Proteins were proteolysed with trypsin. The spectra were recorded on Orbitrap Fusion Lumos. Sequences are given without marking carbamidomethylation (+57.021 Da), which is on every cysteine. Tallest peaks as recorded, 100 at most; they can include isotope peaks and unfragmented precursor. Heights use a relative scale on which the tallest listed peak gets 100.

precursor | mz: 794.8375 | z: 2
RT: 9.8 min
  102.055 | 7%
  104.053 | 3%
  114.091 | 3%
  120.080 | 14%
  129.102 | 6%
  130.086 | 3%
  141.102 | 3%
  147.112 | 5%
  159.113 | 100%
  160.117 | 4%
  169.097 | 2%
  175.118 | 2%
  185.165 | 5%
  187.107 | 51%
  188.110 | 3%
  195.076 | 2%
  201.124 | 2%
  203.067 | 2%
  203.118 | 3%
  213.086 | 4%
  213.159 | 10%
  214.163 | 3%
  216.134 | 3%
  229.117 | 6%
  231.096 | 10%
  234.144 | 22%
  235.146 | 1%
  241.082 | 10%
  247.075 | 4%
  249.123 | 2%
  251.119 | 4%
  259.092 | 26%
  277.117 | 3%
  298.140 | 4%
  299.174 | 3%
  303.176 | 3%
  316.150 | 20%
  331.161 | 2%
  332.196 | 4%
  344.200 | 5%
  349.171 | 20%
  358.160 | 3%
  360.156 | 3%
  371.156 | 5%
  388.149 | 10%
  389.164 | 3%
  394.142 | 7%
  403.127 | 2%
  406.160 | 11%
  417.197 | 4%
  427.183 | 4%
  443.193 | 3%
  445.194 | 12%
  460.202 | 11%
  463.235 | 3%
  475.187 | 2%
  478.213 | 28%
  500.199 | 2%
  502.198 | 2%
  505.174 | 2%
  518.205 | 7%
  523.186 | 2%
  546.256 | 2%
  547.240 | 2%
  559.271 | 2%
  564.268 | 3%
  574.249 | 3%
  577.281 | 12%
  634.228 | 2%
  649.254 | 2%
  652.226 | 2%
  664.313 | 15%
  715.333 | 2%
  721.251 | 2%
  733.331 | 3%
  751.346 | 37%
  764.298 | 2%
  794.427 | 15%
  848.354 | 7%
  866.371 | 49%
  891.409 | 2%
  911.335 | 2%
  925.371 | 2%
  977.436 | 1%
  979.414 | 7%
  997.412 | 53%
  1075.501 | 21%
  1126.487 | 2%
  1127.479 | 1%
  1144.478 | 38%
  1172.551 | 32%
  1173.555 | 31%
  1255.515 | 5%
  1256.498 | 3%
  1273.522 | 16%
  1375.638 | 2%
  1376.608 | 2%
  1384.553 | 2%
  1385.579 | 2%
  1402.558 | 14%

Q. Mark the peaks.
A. imm E 102.055, imm M 104.053, imm F 120.080, y1-H2O 129.102, y1-NH3 130.086, y1 147.112, a2 159.113, a2 isotope 160.117, b2-H2O 169.097, b2 187.107, b2 isotope 188.110, int. VE-CO 201.124, int. DS 203.067, y2-H2O 216.134, int. VE 229.117, int. EE-CO 231.096, y2 234.144, y2 isotope 235.146, int. EE-H2O 241.082, int. MD 247.075, int. EF-CO 249.123, int. EE 259.092, int. EF 277.117, b3-H2O 298.140, b3 316.150, y3-H2O 331.161, y3 349.171, int. VEE 358.160, int. EEF-H2O 388.149, int. DSSV 389.164, int. FMD 394.142, int. EEF 406.160, a4 417.197, b4-H2O 427.183, b4 445.194, y4-H2O 460.202, y4 478.213, int. EFMD 523.186, y5-H2O 559.271, b5-H2O 574.249, y5 577.281, y6 664.313, y7-H2O 733.331, y7 751.346, y8-H2O 848.354, y8 866.371, y9 997.412, y10 1144.478, y11-H2O 1255.515, y11-NH3 1256.498, y11 1273.522, y12-H2O 1384.553, y12 1402.558

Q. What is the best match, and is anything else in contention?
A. SVEEFMDSSVEDSK
Conf.: 0.99
Also possible: none in contention

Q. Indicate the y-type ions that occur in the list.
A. y1, y2, y3, y4, y5, y6, y7, y8, y9, y10, y11 and y12.

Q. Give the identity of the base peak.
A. Assignment for m/z 159.113: a2, i.e. the first 2 residues (SV), charge 1+, minus CO.

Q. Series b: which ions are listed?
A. b2, b3 and b4.

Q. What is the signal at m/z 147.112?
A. Assignment for m/z 147.112: y1, i.e. the last residue (K), charge 1+.